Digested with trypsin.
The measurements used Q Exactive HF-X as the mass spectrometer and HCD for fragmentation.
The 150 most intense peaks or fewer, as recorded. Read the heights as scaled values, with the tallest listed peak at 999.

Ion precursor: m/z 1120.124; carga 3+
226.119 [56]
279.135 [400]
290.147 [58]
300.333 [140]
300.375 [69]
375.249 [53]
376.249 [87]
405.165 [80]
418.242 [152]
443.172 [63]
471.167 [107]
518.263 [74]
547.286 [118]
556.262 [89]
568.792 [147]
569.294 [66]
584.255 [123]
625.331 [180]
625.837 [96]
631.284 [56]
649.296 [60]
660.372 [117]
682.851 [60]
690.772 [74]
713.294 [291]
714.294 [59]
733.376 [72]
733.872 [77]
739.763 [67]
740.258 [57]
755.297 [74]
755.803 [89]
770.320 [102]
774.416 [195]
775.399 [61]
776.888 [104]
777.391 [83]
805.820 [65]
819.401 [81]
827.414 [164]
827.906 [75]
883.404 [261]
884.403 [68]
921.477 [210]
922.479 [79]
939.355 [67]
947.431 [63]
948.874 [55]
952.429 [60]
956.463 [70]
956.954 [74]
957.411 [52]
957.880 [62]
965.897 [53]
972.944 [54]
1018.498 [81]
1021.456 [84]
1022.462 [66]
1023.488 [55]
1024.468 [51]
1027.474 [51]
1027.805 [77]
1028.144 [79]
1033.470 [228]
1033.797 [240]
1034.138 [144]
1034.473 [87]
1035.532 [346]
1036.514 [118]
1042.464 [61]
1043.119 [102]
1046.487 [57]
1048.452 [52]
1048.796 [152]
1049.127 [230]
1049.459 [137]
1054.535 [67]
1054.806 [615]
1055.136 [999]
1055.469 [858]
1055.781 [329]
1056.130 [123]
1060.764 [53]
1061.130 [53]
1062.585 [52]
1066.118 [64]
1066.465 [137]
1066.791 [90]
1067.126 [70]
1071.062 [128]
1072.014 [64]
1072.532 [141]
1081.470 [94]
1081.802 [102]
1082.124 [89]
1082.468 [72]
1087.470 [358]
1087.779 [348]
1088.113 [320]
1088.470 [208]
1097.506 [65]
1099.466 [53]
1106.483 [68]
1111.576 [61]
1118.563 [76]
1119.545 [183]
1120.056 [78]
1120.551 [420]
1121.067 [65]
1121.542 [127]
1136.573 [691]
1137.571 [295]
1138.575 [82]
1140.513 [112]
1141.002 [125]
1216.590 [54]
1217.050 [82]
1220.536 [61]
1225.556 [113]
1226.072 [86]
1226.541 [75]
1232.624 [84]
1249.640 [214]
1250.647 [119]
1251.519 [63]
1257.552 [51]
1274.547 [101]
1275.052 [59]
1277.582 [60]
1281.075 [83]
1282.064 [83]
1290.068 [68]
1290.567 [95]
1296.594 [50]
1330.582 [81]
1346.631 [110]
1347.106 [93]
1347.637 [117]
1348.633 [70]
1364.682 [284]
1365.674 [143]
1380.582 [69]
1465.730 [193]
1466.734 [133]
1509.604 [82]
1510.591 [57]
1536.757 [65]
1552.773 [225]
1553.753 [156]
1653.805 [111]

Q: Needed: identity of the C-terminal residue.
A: The residue is arginine (R).

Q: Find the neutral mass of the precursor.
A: The calculation (m/z − 1.00728) × 3 returns 3357.350 Da.

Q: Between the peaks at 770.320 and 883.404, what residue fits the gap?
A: The residue mass of leucine or isoleucine (L/I) is 113.084, which matches the gap of 113.084.

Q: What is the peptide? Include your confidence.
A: M[Oxidation]ADHLEGLS[Phospho]S[Phospho]DDEETSTDITNFNLEKDR (98%)

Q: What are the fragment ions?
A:
m/z 290.15: y2
m/z 405.17: int TSTD
m/z 418.24: y3
m/z 443.17: a4
m/z 471.17: b4
m/z 518.26: y8++
m/z 547.29: y4
m/z 556.26: a5
m/z 568.79: y9++
m/z 569.29: y9++ isotope
m/z 584.26: b5
m/z 625.33: y10++
m/z 625.84: y10++ isotope
m/z 649.30: b6-CH4SO
m/z 660.37: y5
m/z 682.85: y11++
m/z 713.29: b6
m/z 714.29: b6 isotope
m/z 733.38: y12++
m/z 733.87: y12++ isotope
m/z 739.76: b13-H3PO4++
m/z 740.26: b13-H3PO4++ isotope
m/z 770.32: b7
m/z 774.42: y6
m/z 776.89: y13++
m/z 777.39: y13++ isotope
m/z 819.40: b8-CH4SO
m/z 827.41: y14++
m/z 883.40: b8
m/z 884.40: b8 isotope
m/z 921.48: y7
m/z 922.48: y7 isotope
m/z 947.43: y16-H2O++
m/z 952.43: b9-H3PO4
m/z 956.46: y16++
m/z 1018.50: y8-NH3
m/z 1035.53: y8
m/z 1087.47: prec-H3PO4+++
m/z 1136.57: y9
m/z 1137.57: y9 isotope
m/z 1138.58: y9 2nd isotope
m/z 1232.62: y10-NH3
m/z 1249.64: y10
m/z 1250.65: y10 isotope
m/z 1274.55: y22-H3PO4++
m/z 1275.05: y22-H3PO4++ isotope
m/z 1347.64: y11-NH3
m/z 1348.63: y11-NH3 isotope
m/z 1364.68: y11
m/z 1365.67: y11 isotope
m/z 1465.73: y12
m/z 1466.73: y12 isotope
m/z 1552.77: y13
m/z 1653.81: y14

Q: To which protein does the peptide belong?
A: PAX3- and PAX7-binding protein 1 (PAXBP1, Q9Y5B6), residues 549 to 576.

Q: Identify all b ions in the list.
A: b4, b5, b6, b7 and b8.